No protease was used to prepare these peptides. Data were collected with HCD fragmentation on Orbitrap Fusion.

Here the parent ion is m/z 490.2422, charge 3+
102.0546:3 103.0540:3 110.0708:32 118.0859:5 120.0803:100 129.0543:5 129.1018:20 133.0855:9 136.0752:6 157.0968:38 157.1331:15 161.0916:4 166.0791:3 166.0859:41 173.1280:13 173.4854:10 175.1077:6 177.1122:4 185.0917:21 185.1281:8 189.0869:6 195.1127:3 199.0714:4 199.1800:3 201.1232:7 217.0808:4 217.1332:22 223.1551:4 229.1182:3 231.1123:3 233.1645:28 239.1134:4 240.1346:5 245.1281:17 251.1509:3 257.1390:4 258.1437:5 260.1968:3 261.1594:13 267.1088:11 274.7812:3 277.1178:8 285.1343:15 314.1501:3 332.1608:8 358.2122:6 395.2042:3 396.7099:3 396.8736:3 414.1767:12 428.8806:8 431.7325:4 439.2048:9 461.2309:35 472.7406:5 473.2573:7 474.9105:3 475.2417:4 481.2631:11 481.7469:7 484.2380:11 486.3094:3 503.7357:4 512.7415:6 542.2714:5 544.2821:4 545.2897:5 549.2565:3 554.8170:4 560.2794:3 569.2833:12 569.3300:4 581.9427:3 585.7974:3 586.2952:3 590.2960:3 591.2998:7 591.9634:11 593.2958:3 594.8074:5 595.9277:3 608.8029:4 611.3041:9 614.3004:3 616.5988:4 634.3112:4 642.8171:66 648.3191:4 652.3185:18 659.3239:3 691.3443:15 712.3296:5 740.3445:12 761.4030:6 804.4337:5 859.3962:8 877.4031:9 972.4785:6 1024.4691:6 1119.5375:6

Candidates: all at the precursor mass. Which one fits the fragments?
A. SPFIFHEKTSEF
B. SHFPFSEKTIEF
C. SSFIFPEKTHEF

Option A. Matches among the b and y ions: 14 for A, 3 for B and 3 for C.

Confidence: very strong
Annotation:
- 102.0546: imm E
- 110.0708: imm H
- 120.0803: imm F
- 157.0968: a2
- 161.0916: TS-CO internal
- 166.0859: y1
- 185.0917: b2
- 189.0869: TS internal
- 199.0714: SE-H2O internal
- 217.0808: SE internal
- 217.1332: PF-CO internal
- 233.1645: FI-CO internal
- 239.1134: HE-CO internal
- 240.1346: EK-H2O internal
- 245.1281: PF internal
- 257.1390: FH-CO internal
- 258.1437: EK internal
- 261.1594: FI internal
- 267.1088: HE internal
- 277.1178: y2-H2O
- 285.1343: FH internal
- 314.1501: b3-H2O
- 332.1608: b3
- 358.2122: PFI internal
- 395.2042: HEK internal
- 414.1767: FHE internal
- 428.8806: y10³⁺
- 439.2048: y7²⁺
- 461.2309: y11³⁺
- 484.2380: parent-H2O³⁺
- 503.7357: y8-H2O²⁺
- 512.7415: y8²⁺
- 542.2714: FHEK internal
- 544.2821: b9²⁺
- 545.2897: FIFH internal
- 560.2794: y9-H2O²⁺
- 569.2833: y9²⁺
- 593.2958: y5-H2O
- 611.3041: y5
- 642.8171: y10²⁺
- 652.3185: b11²⁺
- 691.3443: y11²⁺
- 740.3445: y6
- 859.3962: y7-H2O
- 877.4031: y7
- 1024.4691: y8
- 1119.5375: y9-H2O